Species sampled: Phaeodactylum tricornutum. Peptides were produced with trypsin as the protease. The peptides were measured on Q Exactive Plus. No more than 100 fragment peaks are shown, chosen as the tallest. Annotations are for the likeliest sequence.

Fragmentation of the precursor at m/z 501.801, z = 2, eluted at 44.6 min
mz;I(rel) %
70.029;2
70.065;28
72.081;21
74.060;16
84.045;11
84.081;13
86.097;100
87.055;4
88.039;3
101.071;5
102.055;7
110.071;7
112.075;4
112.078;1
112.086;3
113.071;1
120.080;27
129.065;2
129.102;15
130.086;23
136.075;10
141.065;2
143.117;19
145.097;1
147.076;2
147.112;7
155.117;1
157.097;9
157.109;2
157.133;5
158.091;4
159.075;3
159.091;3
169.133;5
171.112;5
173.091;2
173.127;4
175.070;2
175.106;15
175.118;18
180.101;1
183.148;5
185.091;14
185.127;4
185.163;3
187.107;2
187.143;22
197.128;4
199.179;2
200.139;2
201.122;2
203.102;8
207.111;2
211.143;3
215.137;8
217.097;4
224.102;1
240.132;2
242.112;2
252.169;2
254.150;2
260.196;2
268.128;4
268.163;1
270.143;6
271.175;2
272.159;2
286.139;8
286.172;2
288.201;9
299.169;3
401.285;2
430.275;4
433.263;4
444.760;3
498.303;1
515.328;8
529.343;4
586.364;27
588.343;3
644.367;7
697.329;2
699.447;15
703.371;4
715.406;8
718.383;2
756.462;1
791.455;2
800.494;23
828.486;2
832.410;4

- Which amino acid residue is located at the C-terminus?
  Arginine, symbol R.

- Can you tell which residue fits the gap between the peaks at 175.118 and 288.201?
  Gap of 113.083 observed, consistent with residue mass 113.084 for leucine or isoleucine (L/I).

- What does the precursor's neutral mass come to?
  Neutral mass: 1001.587 Da; formula: (m/z − 1.00728) × 2.

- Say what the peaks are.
  Imm-L/I (86.097); y5+ (586.364); y7+ (800.494); TL-CO internal (187.143); y1+ (175.118); a1+ (74.060); y6+ (699.447); a2+ (175.106); b2-H2O+ (185.091); y2+ (288.201); b3-H2O+ (286.139); b2+ (203.102); TL internal (215.137); y4+ (515.328); LA-CO internal (157.133); y1-NH3+ (158.091); LA internal (185.127); TL-H2O internal (197.128); Imm-N (87.055); LAN internal (299.169); Imm-R-NH3 (112.086); y3+ (401.285); y2-NH3+ (271.175); b8+ (828.486); y1-H2O+ (157.109); TLA internal (286.172); y4-NH3+ (498.303); TLA-H2O internal (268.163)

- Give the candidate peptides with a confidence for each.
  TTTLANLIR - 0.99